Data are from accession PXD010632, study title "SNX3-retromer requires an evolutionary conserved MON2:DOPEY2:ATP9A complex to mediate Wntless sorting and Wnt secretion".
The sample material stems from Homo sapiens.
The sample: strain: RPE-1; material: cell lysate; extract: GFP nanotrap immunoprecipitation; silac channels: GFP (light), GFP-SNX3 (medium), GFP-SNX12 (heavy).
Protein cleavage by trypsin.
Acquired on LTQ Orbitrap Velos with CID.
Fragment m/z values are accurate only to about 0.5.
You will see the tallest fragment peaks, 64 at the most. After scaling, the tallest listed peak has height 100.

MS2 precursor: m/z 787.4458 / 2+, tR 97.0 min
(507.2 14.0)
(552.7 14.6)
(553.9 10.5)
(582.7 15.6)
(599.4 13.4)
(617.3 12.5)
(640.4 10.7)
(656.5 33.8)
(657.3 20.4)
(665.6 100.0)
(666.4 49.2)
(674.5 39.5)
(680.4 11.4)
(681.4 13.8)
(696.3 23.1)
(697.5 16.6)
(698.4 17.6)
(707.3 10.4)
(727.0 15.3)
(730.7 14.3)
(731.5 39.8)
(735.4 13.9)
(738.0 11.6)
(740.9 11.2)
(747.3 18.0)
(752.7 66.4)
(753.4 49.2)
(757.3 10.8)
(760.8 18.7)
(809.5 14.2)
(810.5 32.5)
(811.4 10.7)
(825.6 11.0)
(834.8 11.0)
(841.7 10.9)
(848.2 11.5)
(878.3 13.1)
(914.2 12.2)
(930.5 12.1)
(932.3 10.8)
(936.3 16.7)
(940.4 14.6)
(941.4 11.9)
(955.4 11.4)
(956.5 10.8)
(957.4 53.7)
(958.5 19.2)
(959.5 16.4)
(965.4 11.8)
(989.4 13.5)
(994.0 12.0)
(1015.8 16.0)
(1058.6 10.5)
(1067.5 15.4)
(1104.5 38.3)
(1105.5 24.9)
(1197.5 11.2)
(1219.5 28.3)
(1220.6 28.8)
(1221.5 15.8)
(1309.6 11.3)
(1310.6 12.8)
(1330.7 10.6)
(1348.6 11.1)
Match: LLQDFFNGK[Label:2H(4)]ELNK[Label:2H(4)] [very high, 99%]
Modified residues: a SILAC label on K9 and a SILAC label on K13 | Precursor mass error: +1.2 ppm | Share of listed intensity explained: 30% | Bond coverage: 8 of 12 | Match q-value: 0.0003 | Neutral mass: 1572.877 Da
Assignments:
(507.2 14.0) <y4>
(552.7 14.6) <y9++>
(553.9 10.5) <unknown>
(582.7 15.6) <unknown>
(599.4 13.4) <unknown>
(617.3 12.5) <b5>
(640.4 10.7) <unknown>
(656.5 33.8) <unknown>
(657.3 20.4) <unknown>
(665.6 100.0) <unknown>
(666.4 49.2) <unknown>
(674.5 39.5) <y11++>
(680.4 11.4) <unknown>
(681.4 13.8) <unknown>
(696.3 23.1) <y6>
(697.5 16.6) <unknown>
(698.4 17.6) <unknown>
(707.3 10.4) <unknown>
(727.0 15.3) <unknown>
(730.7 14.3) <unknown>
(731.5 39.8) <unknown>
(735.4 13.9) <unknown>
(738.0 11.6) <unknown>
(740.9 11.2) <unknown>
(747.3 18.0) <b6-NH3>
(752.7 66.4) <unknown>
(753.4 49.2) <unknown>
(757.3 10.8) <unknown>
(760.8 18.7) <unknown>
(809.5 14.2) <unknown>
(810.5 32.5) <y7>
(811.4 10.7) <y7 13C>
(825.6 11.0) <unknown>
(834.8 11.0) <unknown>
(841.7 10.9) <unknown>
(848.2 11.5) <unknown>
(878.3 13.1) <b7>
(914.2 12.2) <unknown>
(930.5 12.1) <unknown>
(932.3 10.8) <unknown>
(936.3 16.7) <unknown>
(940.4 14.6) <y8-NH3>
(941.4 11.9) <unknown>
(955.4 11.4) <unknown>
(956.5 10.8) <unknown>
(957.4 53.7) <y8>
(958.5 19.2) <y8 13C>
(959.5 16.4) <unknown>
(965.4 11.8) <unknown>
(989.4 13.5) <unknown>
(994.0 12.0) <unknown>
(1015.8 16.0) <unknown>
(1058.6 10.5) <unknown>
(1067.5 15.4) <b9>
(1104.5 38.3) <y9>
(1105.5 24.9) <y9 13C>
(1197.5 11.2) <unknown>
(1219.5 28.3) <y10>
(1220.6 28.8) <unknown>
(1221.5 15.8) <unknown>
(1309.6 11.3) <b11>
(1310.6 12.8) <unknown>
(1330.7 10.6) <unknown>
(1348.6 11.1) <unknown>